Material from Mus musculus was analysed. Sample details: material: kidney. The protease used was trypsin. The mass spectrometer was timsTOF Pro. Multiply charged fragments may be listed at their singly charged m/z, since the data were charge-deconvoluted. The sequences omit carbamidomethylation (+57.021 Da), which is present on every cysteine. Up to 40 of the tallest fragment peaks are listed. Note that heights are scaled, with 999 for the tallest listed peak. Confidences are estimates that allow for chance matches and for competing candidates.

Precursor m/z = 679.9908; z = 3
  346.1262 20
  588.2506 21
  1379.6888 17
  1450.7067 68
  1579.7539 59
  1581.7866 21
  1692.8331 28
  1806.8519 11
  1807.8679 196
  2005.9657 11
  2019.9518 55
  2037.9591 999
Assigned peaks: p (2037.9591); y15 (1807.8679); y12 (1450.7067); y13 (1579.7539); y14 (1692.8331); b5 (588.2506); b3 (346.1262); y11 (1379.6888)
Hits:
1) TEDLEATSEHFK[+86.0368]TTSQK (prob. 0.35)